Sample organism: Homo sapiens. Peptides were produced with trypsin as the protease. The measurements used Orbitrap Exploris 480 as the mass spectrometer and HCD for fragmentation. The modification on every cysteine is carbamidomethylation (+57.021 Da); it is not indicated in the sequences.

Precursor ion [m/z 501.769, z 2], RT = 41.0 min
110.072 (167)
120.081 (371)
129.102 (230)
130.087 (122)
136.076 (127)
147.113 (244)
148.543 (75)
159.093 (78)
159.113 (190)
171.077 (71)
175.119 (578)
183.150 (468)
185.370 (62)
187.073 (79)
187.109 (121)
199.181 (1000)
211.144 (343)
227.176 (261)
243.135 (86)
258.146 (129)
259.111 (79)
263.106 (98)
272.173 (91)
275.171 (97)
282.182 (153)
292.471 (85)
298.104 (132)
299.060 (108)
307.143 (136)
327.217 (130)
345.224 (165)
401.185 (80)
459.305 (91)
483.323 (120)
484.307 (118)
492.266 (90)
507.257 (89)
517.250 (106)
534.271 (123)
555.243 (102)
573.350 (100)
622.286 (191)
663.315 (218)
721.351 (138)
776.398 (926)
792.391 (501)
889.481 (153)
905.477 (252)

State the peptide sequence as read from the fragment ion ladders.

Neutral mass 1001.523 Da (precursor m/z 501.769, 2+).

Starting from water plus a proton (19.018), the y series reads from the C-terminus:
y1 147.113: +128.095 = K
y2 307.143: +160.030 = C(+57.02)
y4 507.257: +200.114 = a gap (could be L/I + S, or T + V, in either order)
y5 622.286: +115.029 = D
y6 721.351: +99.065 = V
y7 792.391: +71.040 = A
y8 905.477: +113.086 = L/I
Spacing between the final y ion and MH+: 97.05 = P

b series (read from the N-terminus; start 1.007, a proton):
b2 211.144: +210.137 = a gap (could be L/I + P, in either order)
b3 282.182: +71.038 = A

Putting the steps together: PLAVD(200.114 Da)CK. This is not a full sequence. L stands for leucine or isoleucine, which have the same mass.

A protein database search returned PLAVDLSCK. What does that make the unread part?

- LS: calculated 200.116, observed 200.114
Whole peptide: calculated 1001.522 Da, measured 1001.523.

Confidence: 99%
Fragment annotation:
* 792.391 = y7
* 183.150 = a2
* 211.144 = b2
* 905.477 = y8
* 147.113 = y1
* 129.102 = y1-H2O
* 622.286 = y5
* 282.182 = b3
* 721.351 = y6
* 307.143 = y2
* 130.087 = y1-NH3
* 507.257 = y4